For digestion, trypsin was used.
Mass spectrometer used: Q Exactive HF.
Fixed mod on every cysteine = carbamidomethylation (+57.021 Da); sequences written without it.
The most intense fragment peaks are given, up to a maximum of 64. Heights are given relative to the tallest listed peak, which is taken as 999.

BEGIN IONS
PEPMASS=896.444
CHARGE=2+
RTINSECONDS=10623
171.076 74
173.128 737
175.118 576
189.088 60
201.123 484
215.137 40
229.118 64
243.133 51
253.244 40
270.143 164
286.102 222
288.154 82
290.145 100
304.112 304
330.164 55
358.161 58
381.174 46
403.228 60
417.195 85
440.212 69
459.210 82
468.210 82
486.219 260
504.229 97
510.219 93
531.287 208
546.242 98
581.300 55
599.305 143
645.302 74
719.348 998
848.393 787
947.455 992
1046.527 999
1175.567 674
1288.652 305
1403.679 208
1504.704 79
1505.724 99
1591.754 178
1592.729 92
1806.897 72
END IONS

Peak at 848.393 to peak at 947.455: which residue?
Gap of 99.062 observed, consistent with residue mass 99.068 for valine (V).

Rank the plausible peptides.
SLSTDLEVVEGMQIDR
Estimated probability: 99%

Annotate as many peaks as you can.
171.08 internal-ST-H2O, 173.13 a2+, 175.12 y1+, 189.09 internal-ST, 201.12 b2+, 215.14 internal-LE-CO, 229.12 internal-DL, 243.13 internal-LE, 270.14 b3-H2O+, 286.10 internal-STD-H2O, 288.15 b3+, 290.15 y2+, 304.11 internal-STD, 330.16 internal-TDL, 358.16 internal-DLE, 403.23 y3+, 417.20 internal-LSTD, 459.21 internal-TDLE, 486.22 b5-H2O+, 504.23 b5+, 531.29 y4+, 599.31 b6-H2O+, 645.30 y5-NH3+, 719.35 y6+, 848.39 y7+, 947.46 y8+, 1046.53 y9+, 1175.57 y10+, 1288.65 y11+, 1403.68 y12+, 1591.75 y14+

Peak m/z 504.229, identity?
mz=504.229; ion=b5+; description=the first 5 residues (SLSTD), charge 1+